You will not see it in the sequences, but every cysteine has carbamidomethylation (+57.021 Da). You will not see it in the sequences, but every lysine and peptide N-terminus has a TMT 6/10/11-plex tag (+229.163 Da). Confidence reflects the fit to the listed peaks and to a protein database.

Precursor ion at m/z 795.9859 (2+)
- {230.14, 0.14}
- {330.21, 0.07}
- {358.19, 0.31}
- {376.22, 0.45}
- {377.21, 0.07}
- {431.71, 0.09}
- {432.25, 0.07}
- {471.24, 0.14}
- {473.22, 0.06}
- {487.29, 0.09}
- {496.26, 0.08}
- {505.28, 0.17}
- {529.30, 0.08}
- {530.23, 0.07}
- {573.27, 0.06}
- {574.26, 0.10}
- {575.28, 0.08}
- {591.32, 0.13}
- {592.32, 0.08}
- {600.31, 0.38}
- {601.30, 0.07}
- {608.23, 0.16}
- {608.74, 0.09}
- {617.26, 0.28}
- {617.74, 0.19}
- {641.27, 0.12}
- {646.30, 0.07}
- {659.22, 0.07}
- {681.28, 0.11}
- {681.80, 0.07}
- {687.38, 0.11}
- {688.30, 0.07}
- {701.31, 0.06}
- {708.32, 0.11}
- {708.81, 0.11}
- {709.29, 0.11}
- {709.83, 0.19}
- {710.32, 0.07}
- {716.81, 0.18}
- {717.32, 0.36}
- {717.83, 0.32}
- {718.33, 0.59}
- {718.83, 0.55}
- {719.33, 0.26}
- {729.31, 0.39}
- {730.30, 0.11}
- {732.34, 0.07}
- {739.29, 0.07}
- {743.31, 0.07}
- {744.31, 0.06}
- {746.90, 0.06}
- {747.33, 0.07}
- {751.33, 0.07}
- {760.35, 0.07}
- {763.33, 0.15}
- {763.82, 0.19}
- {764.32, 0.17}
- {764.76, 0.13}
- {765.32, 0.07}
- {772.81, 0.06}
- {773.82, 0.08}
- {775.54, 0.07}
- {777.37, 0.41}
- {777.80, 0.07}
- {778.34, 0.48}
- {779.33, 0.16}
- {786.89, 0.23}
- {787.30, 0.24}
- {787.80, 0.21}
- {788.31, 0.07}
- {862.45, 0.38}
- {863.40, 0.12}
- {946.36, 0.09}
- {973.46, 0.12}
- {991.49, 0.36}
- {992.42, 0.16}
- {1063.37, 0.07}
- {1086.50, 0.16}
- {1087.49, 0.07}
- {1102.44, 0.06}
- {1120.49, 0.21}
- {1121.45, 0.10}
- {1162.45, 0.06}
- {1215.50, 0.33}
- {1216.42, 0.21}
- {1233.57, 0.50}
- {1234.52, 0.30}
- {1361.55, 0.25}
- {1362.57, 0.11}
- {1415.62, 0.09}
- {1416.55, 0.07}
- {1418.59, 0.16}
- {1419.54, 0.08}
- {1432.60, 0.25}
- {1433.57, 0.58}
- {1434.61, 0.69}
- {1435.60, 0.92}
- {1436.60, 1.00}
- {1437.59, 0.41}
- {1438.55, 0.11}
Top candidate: QLEEKEK
Reliability: probable, 95%
Close rivals: n/a
Mods: only the fixed ones; Elemental formula: C62[13C]12H126N13[15N]3O21; Monoisotopic mass: 1589.9597 Da; Error: -1.5 ppm; Bonds covered: 6 of 6
Identified fragments: y6 (1233.57), y1 (376.22), b4 (729.31), y3 (862.45), b3 (600.31), y4 (991.49), b6 (1215.50), b1 or y1-H2O (358.19), y6 M+1 (1234.52), y6^2 (617.26), parent-H2O^2 (786.89), y5 (1120.49), b6 M+1 (1216.42), y2 (505.28), y4 M+1 (992.42), b6^2 or y6-H2O^2 (608.23), b5 (1086.50), b2 (471.24), y3 M+1 (863.40), y4-H2O (973.46), b4 M+1 (730.30), y5 M+1 (1121.45), y2-H2O or y4-H2O^2 (487.29), y4^2 (496.26), y1 M+1 (377.21), b5 M+1 (1087.49), a1 (330.21), b3 M+1 (601.30), a4 (701.31)

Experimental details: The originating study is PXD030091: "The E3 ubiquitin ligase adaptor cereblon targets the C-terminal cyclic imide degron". The study's record names Homo sapiens and Bos taurus. The proteins had been digested by trypsin. Acquisition: CID on Orbitrap Fusion Lumos. Low-resolution MS/MS; allow 0.5 m/z on fragment masses.